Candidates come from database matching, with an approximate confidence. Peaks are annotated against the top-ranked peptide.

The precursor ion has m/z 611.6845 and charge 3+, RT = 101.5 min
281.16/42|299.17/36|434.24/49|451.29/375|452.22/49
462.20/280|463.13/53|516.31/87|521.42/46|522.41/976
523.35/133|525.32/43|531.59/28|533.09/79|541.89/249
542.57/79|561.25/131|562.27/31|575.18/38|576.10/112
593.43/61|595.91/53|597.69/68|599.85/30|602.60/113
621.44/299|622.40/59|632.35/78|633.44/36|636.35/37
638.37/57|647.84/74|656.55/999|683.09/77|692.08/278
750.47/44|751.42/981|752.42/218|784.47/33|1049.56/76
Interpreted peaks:
y1	451.29
y2	522.41
y3	621.44
y4	784.47
y7(2+)	541.89
b1	434.24
b3	638.37
b4	751.42
b7	1049.56
b7(2+)	525.32
b9(2+)	656.55
b7-H2O(2+)	516.31
b10(2+) or y10-NH3(2+)	692.08
y1+i	452.22
y2+i	523.35
y3+i	622.40
b4+i	752.42
Proposed peptides:
#1 (tmtpro)-EGFIPSNYVAK(tmtpro) (prob. 0.99)
Elemental formula: C73[13C]14H135N15[15N]4O23
Intensity explained: 75%
Bond coverage: 7 of 10
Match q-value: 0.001
Stretches of unproven order: G2-F3, P5-N7

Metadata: The sample analysed here came from Homo sapiens. Recorded for this sample: strain: HEK293; material: streptavidin pulldown of cell lysate; extract: biotinylated proteins (BASU proximity labelling, streptavidin enrichment); mixed conditions: ZIKV sfRNA-BoxB or control RNA motif, Zika virus or mock infection. The peptides result from digestion with trypsin. Spectra were acquired by CID fragmentation; the instrument was Q Exactive HF. MS2 resolution: low (0.5 m/z tolerance).